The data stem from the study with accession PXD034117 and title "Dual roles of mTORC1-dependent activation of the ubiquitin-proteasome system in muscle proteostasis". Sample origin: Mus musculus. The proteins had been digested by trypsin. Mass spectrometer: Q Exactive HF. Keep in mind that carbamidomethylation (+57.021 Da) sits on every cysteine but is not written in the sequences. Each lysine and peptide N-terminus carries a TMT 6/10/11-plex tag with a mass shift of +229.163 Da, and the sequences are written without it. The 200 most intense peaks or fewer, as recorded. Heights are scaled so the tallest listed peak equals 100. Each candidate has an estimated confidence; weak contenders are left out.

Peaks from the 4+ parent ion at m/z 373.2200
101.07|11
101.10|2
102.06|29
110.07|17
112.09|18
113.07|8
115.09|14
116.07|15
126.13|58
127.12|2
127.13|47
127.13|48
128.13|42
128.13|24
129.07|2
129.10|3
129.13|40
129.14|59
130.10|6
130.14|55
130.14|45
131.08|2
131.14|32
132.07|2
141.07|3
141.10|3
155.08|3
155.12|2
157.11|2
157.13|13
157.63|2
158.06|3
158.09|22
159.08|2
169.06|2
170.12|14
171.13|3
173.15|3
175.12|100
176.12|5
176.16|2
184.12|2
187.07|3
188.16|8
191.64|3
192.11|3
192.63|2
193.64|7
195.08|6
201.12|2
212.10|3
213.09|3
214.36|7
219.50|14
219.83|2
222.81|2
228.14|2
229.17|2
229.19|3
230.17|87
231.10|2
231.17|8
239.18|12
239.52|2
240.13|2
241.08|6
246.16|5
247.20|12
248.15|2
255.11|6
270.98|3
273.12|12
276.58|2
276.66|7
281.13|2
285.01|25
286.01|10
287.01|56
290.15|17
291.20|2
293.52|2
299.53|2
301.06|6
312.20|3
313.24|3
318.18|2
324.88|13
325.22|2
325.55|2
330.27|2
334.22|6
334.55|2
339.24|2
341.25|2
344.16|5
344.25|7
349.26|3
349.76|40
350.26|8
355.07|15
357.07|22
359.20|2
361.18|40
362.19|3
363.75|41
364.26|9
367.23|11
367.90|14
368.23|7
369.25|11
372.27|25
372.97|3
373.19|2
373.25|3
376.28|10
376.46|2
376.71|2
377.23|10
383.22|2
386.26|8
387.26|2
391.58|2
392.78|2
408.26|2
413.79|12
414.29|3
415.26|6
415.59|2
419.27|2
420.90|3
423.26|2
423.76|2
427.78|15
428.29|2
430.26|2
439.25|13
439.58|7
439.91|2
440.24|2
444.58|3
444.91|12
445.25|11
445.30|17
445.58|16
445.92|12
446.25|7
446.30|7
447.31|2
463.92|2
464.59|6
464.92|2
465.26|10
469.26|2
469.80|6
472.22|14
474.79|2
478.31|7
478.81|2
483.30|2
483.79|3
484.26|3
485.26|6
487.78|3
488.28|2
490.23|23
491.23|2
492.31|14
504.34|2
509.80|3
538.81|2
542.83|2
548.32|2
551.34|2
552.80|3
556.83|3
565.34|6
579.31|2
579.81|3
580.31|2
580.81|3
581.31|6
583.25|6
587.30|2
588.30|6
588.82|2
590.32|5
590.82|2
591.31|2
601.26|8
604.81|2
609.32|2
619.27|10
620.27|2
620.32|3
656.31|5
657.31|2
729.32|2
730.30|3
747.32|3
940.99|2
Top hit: RKQEEADR
Confidence in the match: very strong
Modifications: only the fixed ones
Chemical formula: C56[13C]8H110N18[15N]2O20
Calculated mass: 1488.8414 Da
Precursor mass error: +6.3 ppm
Cleavages seen: 7 of 7
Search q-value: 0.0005
Residues the ladder does not order: none
Peak annotations: 101.07: immonium Q; 102.06: immonium E; 112.09: immonium R-NH3; 126.13: reporter; 127.12: reporter; 127.13: reporter; 127.13: reporter; 128.13: reporter; 128.13: reporter; 129.13: reporter; 129.14: reporter; 130.14: reporter; 130.14: reporter; 131.14: reporter; 157.11: y(1)-H2O; 158.09: y(1)-NH3; 175.12: y(1); 176.12: y(1) 13C; 193.64: b(1)(2+); 230.17: cleaved tag; 231.17: cleaved tag 13C; 273.12: y(2)-NH3; 290.15: y(2); 291.20: b(3)(3+); 334.22: b(4)(3+); 334.55: b(4)(3+) 13C; 344.16: y(3)-NH3; 361.18: y(3); 362.19: y(3) 13C; 363.75: b(2)-NH3(2+); 364.26: b(2)-NH3(2+) 13C; 377.23: b(5)(3+); 427.78: b(3)-NH3(2+); 428.29: b(3)-NH3(2+) 13C; 439.25: b(7)(3+); 439.58: b(7)(3+) 13C; 472.22: y(4)-H2O; 490.23: y(4); 491.23: y(4) 13C; 492.31: b(4)-NH3(2+); 552.80: y(7)(2+); 556.83: b(5)-NH3(2+); 565.34: b(5)(2+); 601.26: y(5)-H2O; 619.27: y(5); 620.27: y(5) 13C; 729.32: y(6)-H2O; 730.30: y(6)-NH3; 747.32: y(6)